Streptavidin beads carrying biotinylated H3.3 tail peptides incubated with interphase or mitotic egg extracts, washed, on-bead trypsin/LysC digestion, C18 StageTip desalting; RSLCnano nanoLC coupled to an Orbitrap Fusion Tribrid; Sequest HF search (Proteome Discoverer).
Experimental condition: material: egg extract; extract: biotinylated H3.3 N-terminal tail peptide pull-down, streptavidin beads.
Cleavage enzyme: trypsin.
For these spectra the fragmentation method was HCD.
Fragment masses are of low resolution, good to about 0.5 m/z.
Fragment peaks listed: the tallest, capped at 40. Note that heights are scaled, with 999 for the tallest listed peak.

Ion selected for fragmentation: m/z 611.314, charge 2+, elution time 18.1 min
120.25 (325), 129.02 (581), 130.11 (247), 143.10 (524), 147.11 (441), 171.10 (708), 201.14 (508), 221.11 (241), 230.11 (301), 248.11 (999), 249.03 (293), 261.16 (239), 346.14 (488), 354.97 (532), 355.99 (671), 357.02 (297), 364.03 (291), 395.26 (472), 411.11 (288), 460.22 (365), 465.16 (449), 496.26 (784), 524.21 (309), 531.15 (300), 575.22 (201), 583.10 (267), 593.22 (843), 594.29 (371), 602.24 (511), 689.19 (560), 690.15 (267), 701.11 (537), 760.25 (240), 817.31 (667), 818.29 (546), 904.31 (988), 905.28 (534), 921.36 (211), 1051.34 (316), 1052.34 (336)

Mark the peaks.
| m/z | ion |
|---|---|
| 147.11 | y1 |
| 261.16 | y2 |
| 460.22 | y4 |
| 531.15 | y5 |
| 689.19 | y7 |
| 760.25 | y8 |
| 817.31 | y9 |
| 904.31 | y10 |
| 1051.34 | y11 |
| 171.10 | b2 |
| 129.02 | y1-H2O |
| 143.10 | a2 |
| 120.25 | Imm-F |
| 690.15 | y7 isotope |
| 905.28 | y10 isotope |

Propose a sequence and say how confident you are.
VAFSGASAAAQNK
Assignment confidence: 99%

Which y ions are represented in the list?
y1, y2, y4, y5, y7, y8, y9, y10 and y11.

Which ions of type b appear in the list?
b2.

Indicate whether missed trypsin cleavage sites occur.
Missed cleavages: none.